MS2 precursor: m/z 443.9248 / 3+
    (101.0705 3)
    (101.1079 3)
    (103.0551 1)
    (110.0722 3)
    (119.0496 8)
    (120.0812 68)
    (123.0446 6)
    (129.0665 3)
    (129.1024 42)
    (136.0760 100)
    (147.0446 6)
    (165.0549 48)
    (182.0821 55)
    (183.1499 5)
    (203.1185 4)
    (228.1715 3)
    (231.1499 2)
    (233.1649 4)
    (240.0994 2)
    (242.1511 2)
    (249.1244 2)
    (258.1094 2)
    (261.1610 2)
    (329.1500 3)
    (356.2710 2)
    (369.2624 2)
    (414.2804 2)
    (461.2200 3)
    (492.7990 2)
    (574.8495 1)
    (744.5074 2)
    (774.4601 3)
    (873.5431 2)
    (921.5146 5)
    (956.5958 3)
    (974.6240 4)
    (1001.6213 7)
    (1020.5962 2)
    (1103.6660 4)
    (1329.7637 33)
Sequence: KVKKFLQEFY
Match confidence: high
Error: +2.5 ppm
Matched intensity: 65%
Bonds covered: 5 of 9
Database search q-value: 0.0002
Taxon: Homo sapiens
Residues whose order the peaks leave open: K1-V2, K4-L6, Q7-E8
Annotated peaks: 182.0821 y1 | 329.1500 y2 | 228.1715 b2 | 356.2710 b3 | 744.5074 b6 | 1001.6213 b8 | 574.8495 b9++ | 492.7990 b8-NH3++ | 101.1079 a1 | 1329.7637 parent | 233.1649 internal FL-CO | 240.0994 internal QE-H2O | 242.1511 internal LQ | 258.1094 internal QE | 261.1610 internal FL | 101.0705 Imm-Q | 120.0812 Imm-F | 136.0760 Imm-Y

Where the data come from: The sample was sourced from Homo sapiens. Sample details: extract: MHC class I immunoprecipitated peptides. Enzyme: none (no digestion step). These spectra were measured on orbitrap.